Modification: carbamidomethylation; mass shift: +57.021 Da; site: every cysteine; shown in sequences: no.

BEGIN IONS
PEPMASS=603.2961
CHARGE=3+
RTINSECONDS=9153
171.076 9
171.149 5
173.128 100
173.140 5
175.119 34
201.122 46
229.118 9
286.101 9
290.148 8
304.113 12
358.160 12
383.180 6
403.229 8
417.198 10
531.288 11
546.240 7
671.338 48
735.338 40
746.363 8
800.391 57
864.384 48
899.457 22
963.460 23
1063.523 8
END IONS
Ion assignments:
175.119 → y1
290.148 → y2
403.229 → y3
531.288 → y4
735.338 → y6
864.384 → y7
963.460 → y8
201.122 → b2
746.363 → b7
800.391 → y7-CH4SO
899.457 → y8-CH4SO
173.128 → a2
229.118 → internal DL
286.101 → internal STD-H2O
304.113 → internal STD
358.160 → internal DLE
417.198 → internal LSTD
Shortlist:
1. SLSTDLEVVEGM[Oxidation]QIDR, probability 0.99
Calculated mass: 1806.8669 Da; Mass error: -0.3 ppm; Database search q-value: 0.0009; Observed mass: 1806.866 Da; Residues whose order the peaks leave open: S1-L2, S3-E7, G11-M12

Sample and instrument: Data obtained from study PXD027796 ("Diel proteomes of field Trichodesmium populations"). The sample: organism: Trichodesmium; material: colonies of mixed morphology; setting: open ocean surface, subtropical Atlantic; extract: SDS protein extract, tryptic digest. The proteins were cleaved with trypsin. Analysis was carried out on Q Exactive HF.